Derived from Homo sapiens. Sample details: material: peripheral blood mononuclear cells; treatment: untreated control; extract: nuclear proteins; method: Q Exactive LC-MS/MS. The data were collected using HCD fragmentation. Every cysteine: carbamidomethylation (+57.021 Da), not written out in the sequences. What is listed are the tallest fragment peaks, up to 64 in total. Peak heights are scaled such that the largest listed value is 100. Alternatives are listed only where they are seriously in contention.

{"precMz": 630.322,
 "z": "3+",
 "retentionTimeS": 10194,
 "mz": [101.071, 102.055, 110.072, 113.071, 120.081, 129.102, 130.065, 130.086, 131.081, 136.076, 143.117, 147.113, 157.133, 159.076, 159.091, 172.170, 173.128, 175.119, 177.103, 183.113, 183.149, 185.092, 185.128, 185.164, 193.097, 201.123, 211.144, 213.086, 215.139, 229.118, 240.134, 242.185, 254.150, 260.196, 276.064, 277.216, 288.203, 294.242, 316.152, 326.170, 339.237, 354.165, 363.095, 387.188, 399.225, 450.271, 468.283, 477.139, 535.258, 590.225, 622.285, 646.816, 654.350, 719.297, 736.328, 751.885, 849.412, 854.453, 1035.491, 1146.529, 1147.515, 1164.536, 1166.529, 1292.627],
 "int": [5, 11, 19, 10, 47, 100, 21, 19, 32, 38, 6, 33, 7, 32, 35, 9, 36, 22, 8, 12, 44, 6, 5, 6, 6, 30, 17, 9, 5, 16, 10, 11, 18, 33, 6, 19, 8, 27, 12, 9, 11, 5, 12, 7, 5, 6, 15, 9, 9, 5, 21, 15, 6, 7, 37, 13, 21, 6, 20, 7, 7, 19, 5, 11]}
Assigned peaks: y1 +K 147.113, y2 +L 260.196, y4 +CD 535.258, y5 +S 622.285, y6 +N 736.328, y7 +L 849.412, y8 +W 1035.491, y9 +E 1164.536, y10 +K 1292.627, y10++ 646.816, y12++ +PI 751.885, b2 +AS 159.076, b4 +LD 387.188, b8 854.453, y1-H2O 129.102, y1-NH3 130.086, y2-H2O 242.185, y6-NH3 719.297, y9-H2O 1146.529, y9-NH3 1147.515, b3-H2O 254.150, a2 131.081, internal-SLD 316.152, internal-LDP 326.170, internal-PIK 339.237, internal-SCD 363.095, internal-PIKE 468.283, internal-NSCD 477.139, E immonium 102.055, W immonium 159.091
Interpretation: ASLDPIKEWLNSCDLK, probability 0.99
PTMs: only the fixed ones; Chemical formula: C83H133N21O27S; Bond coverage: 11 of 15; Protein: FACT complex subunit SPT16 (SUPT16H, Q9Y5B9); Position in protein: 877-892; Measured neutral mass: 1887.944 Da; Order taken from the database: A1-S2, L3-D4, P5-I6, C13-D14